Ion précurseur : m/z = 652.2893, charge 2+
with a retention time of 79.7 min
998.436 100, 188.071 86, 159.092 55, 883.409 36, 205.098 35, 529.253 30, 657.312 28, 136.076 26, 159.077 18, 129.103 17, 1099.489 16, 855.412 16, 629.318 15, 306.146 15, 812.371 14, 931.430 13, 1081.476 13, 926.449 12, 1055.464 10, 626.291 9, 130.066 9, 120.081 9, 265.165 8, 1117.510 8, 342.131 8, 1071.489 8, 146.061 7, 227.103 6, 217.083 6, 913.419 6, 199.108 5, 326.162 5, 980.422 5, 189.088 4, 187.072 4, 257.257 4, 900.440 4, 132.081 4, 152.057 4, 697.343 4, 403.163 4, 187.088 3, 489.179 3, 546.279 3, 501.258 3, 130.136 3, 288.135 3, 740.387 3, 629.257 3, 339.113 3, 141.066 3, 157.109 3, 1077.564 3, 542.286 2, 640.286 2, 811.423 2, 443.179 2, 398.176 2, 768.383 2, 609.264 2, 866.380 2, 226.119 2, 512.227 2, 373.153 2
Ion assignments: 159.08 (a2), 159.09 (imm. W), 187.07 (b2), 187.09 (y1-H2O), 189.09 (int DT-CO), 199.11 (int PE-CO), 205.10 (y1), 217.08 (int DT), 226.12 (int QP), 227.10 (int PE), 288.14 (y2-H2O), 306.15 (y2), 342.13 (int PED), 373.15 (b3), 403.16 (y3-H2O), 443.18 (int PEDT), 501.26 (a4), 512.23 (b4-NH3), 529.25 (b4), 542.29 (int AWRQ), 629.26 (y5-H2O), 629.32 (a5), 640.29 (b5-NH3), 657.31 (b5), 855.41 (a7), 866.38 (b7-NH3), 883.41 (b7), 913.42 (y7-H2O), 931.43 (y7), 980.42 (b8-H2O), 998.44 (b8), 1071.49 (a9), 1081.48 (b9-H2O), 1099.49 (b9), 1117.51 (y8)
Proposed peptide: DAWRQPEDTW
Estimated probability: 99%
Alternatives: n/a
Chemical formula: C58H78N16O19; Error: +0.9 ppm; Bond coverage: 7 of 9; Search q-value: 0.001; Source protein: E3 ubiquitin-protein ligase RNF213 (RNF213, Q63HN8); Position in protein: 710-719; Organism: Homo sapiens; Observed mass: 1302.564 Da; Order taken from the database: D1-A2, P6-E7

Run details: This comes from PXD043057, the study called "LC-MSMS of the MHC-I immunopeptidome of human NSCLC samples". Sample source (organism): Homo sapiens. The sample: material: lung tumor tissue; clinical group: non-small cell lung carcinoma; extract: MHC class I immunoprecipitation (W6/32), eluted peptides. Note that the peptides were measured with no protease digestion. MS instrument: orbitrap.